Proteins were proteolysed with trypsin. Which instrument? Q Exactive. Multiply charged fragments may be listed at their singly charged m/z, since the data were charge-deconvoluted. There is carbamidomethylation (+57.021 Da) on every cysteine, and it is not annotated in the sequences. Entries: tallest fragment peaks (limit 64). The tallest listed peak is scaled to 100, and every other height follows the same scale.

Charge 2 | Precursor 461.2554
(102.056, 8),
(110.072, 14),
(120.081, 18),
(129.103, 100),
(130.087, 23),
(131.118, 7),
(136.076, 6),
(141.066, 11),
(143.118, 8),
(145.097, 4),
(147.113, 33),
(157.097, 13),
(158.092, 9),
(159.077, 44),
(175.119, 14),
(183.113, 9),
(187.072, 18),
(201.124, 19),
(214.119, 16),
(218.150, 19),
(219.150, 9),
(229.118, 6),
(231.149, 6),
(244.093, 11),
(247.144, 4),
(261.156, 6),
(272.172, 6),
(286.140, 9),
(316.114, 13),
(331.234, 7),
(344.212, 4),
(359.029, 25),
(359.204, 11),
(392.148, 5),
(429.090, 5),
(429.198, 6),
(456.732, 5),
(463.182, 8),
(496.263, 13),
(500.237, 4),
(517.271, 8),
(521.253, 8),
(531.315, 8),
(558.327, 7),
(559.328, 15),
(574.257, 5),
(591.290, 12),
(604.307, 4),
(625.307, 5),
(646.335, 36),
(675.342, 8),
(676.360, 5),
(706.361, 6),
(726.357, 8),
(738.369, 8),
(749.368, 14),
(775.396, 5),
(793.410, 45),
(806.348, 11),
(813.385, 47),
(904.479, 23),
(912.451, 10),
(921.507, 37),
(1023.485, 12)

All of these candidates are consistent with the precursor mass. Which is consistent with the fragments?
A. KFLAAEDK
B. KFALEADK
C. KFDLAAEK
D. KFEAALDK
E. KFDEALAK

Answer: E (KFDEALAK).

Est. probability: 0.99
Peak labels: 102.056 is Imm-E, 120.081 is Imm-F, 129.103 is y1-H2O+, 130.087 is y1-NH3+, 147.113 is y1+, 201.124 is y2-NH3+, 218.150 is y2+, 316.114 is DEA internal, 331.234 is y3+, 392.148 is FDE internal, 429.198 is DEAL internal, 463.182 is FDEA internal, 531.315 is y5+, 574.257 is b5-NH3+, 646.335 is y6+, 775.396 is b7+, 793.410 is y7+, 921.507 is precursor+